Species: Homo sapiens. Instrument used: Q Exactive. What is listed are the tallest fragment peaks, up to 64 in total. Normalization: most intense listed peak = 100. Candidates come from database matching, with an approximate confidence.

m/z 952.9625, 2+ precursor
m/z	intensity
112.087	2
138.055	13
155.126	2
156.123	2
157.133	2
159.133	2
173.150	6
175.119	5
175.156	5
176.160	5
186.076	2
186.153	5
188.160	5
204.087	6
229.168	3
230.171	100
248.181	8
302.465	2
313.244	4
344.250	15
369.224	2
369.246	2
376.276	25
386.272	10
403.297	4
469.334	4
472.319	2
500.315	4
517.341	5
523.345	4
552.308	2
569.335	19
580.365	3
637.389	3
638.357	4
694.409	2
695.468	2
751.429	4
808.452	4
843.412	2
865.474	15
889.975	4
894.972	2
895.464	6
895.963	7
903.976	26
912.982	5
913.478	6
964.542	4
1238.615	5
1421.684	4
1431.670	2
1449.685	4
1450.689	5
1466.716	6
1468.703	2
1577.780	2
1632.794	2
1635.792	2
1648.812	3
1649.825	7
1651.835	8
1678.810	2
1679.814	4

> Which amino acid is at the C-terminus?
Residue: lysine (K).

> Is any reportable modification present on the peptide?
Yes - a TMT 6/10/11-plex tag on the N-terminus, phosphorylation on S3, carbamidomethylation on C4 and a TMT 6/10/11-plex tag on K14.

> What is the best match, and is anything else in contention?
[TMT6plex]-RNS[Phospho]C[Carbamidomethyl]NVGGGGGGFK[TMT6plex] (0.99)

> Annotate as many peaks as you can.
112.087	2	imm R-NH3
138.055	13	unknown
155.126	2	unknown
156.123	2	unknown
157.133	2	unknown
159.133	2	unknown
173.150	6	unknown
175.119	5	unknown
175.156	5	unknown
176.160	5	unknown
186.076	2	unknown
186.153	5	unknown
188.160	5	unknown
204.087	6	unknown
229.168	3	unknown
230.171	100	intact tag
248.181	8	unknown
302.465	2	unknown
313.244	4	unknown
344.250	15	unknown
369.224	2	unknown
369.246	2	unknown
376.276	25	y1
386.272	10	b1
403.297	4	unknown
469.334	4	unknown
472.319	2	a2
500.315	4	b2
517.341	5	unknown
523.345	4	y2
552.308	2	unknown
569.335	19	b3-H3PO4
580.365	3	y3
637.389	3	y4
638.357	4	unknown
694.409	2	y5
695.468	2	unknown
751.429	4	y6
808.452	4	y7
843.412	2	b5-H3PO4
865.474	15	y8
889.975	4	unknown
894.972	2	unknown
895.464	6	unknown
895.963	7	unknown
903.976	26	precursor-H3PO4²⁺
912.982	5	unknown
913.478	6	unknown
964.542	4	y9
1238.615	5	y11
1421.684	4	y13-H3PO4
1431.670	2	b13-H3PO4
1449.685	4	unknown
1450.689	5	unknown
1466.716	6	unknown
1468.703	2	unknown
1577.780	2	unknown
1632.794	2	unknown
1635.792	2	unknown
1648.812	3	unknown
1649.825	7	unknown
1651.835	8	unknown
1678.810	2	unknown
1679.814	4	unknown

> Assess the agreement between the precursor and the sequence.
Theory gives m/z 952.9638; the error is then -1.3 ppm.

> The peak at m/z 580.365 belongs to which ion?
What appears at m/z 580.365 is y3, namely the last 3 residues (GFK), charge 1+.

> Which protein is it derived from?
7SK snRNA methylphosphate capping enzyme (MEPCE, Q7L2J0), residues 150 to 163.

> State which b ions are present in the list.
b1 and b2.